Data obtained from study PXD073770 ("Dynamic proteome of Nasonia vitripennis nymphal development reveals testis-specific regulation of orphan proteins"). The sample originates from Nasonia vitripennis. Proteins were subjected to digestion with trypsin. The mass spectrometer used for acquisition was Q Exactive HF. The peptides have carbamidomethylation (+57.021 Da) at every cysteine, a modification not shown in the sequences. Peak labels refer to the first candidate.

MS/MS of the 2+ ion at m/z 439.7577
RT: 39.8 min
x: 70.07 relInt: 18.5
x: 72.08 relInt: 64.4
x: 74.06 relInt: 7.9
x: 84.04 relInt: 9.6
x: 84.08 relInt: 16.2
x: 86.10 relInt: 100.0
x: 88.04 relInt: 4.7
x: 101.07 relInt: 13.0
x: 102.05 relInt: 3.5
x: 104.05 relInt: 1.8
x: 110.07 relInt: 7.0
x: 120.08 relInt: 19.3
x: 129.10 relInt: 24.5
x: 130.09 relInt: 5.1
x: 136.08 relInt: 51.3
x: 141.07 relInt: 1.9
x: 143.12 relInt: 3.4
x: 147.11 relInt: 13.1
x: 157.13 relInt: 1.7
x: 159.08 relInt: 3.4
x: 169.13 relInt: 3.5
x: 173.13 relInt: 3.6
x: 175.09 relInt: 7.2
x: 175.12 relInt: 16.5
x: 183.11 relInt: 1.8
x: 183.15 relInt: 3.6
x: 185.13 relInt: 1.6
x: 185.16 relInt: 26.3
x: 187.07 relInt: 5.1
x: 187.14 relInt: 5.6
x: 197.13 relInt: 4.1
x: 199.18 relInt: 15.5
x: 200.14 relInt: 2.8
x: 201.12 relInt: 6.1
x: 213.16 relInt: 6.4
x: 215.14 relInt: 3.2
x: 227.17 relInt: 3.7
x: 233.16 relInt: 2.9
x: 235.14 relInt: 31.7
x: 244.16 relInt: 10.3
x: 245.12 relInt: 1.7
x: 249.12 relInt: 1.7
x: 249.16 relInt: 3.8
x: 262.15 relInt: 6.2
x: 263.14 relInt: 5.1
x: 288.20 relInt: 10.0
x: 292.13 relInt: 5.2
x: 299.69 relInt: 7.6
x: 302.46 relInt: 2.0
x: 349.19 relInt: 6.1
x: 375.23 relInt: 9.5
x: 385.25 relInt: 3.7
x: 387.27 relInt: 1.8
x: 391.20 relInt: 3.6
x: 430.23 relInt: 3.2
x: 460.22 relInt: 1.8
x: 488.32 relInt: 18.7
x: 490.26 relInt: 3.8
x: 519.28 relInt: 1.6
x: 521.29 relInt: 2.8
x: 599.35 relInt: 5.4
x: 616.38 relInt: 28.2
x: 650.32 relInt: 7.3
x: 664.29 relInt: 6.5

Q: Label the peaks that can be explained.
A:
  175.12 y1 +R
  262.15 y2 +S
  375.23 y3 +I
  488.32 y4 +L
  616.38 y5 +Q
  263.14 b2 +VY
  391.20 b3 +Q
  245.12 y2-NH3
  299.69 y5-H2O^2+
  599.35 b5-H2O
  235.14 a2
  173.13 int IS-CO
  183.11 int IS-H2O
  199.18 int LI-CO
  201.12 int IS
  227.17 int LI
  292.13 int YQ
  72.08 imm V
  84.04 imm Q-NH3
  86.10 imm L/I
  101.07 imm Q
  136.08 imm Y

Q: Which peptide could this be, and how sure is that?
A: {"VYQLISR": 0.99}

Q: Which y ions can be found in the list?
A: y1, y2, y3, y4 and y5.

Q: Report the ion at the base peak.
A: It is imm L/I at m/z 86.10: the immonium ion of leucine or isoleucine.